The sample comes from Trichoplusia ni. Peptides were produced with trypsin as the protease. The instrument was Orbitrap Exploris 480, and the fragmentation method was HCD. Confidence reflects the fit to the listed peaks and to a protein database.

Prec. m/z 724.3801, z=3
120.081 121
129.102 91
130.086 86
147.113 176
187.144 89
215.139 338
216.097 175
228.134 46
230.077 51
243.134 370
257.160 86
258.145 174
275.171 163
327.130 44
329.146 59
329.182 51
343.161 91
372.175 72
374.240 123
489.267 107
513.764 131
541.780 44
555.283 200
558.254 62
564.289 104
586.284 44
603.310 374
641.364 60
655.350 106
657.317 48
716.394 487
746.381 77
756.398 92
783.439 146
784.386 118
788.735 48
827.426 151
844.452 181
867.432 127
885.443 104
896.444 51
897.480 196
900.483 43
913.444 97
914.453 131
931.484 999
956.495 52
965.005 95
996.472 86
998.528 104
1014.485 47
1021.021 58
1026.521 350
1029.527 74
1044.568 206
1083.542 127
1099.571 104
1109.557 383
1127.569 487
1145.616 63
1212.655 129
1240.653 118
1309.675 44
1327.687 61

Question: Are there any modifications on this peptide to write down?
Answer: None to report.

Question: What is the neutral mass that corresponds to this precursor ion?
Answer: Evaluating 3 × (m/z − 1.00728) gives 2170.118 Da.

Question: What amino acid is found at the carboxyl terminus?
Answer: Lysine (K).

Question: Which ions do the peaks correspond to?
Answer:
147.113: y1
275.171: y2
374.240: y3
489.267: y4
603.310: y5
716.394: y6
844.452: y7
931.484: y8
1044.568: y9
1145.616: y10
900.483: y16++
965.005: y17++
1029.527: y18++
243.134: b2
372.175: b3
641.364: b5
783.439: b7
897.480: b8
1026.521: b9
513.764: b9++
1127.569: b10
564.289: b10++
1240.653: b11
1327.687: b12
129.102: y1-H2O
130.086: y1-NH3
257.160: y2-H2O
258.145: y2-NH3
586.284: y5-NH3
827.426: y7-NH3
914.453: y8-NH3
956.495: y17-NH3++
1021.021: y18-NH3++
1109.557: b10-H2O
555.283: b10-H2O++
1309.675: b12-H2O
215.139: a2
998.528: a9
1099.571: a10
1212.655: a11
216.097: internal-SQ
228.134: internal-LN
230.077: internal-ND
329.146: internal-NDV
329.182: internal-ISQ
343.161: internal-LND

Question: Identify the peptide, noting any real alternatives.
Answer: IEELRAANETISQLNDVQK
Assignment confidence: confident, 99%

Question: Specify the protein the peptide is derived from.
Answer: Nucleoprotein TPR (LOC113495827, A0A7E5VQQ7), residues 239 to 257.

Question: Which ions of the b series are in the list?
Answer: b2, b3, b5, b7, b8, b9, b10, b11 and b12.

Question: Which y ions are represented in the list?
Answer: y1, y2, y3, y4, y5, y6, y7, y8, y9, y10, y16, y17 and y18.